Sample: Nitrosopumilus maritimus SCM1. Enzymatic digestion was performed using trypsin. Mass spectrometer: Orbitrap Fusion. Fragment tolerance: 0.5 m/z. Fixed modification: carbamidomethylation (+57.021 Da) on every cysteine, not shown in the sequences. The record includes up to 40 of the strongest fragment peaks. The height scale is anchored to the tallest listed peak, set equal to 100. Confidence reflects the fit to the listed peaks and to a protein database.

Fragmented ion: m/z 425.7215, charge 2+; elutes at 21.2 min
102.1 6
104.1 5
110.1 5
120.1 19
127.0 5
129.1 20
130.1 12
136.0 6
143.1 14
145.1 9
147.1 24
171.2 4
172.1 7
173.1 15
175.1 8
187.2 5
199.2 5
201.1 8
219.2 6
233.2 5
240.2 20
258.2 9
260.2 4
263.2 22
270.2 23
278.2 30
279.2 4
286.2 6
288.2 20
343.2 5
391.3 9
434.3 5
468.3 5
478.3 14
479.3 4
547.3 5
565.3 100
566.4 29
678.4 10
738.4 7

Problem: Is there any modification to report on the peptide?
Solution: The answer is no.

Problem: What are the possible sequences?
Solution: DGISSLMK 99%

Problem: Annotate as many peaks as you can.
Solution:
104.1,immonium M
129.1,y1-H2O
145.1,a2
147.1,y1
173.1,b2
258.2,a3
260.2,y2-H2O
278.2,y2
286.2,b3
391.3,y3
478.3,y4
479.3,y4 iso1
547.3,y5-H2O
565.3,y5
566.4,y5 iso1
678.4,y6

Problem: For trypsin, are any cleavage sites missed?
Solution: There are none.

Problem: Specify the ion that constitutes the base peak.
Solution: m/z 565.3 is y5: the last 5 residues (SSLMK), charge 1+.

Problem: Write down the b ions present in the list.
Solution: b2 and b3.

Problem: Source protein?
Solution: NAD-dependent epimerase/dehydratase (Nmar_0168, A9A1U3), residues 296 to 303.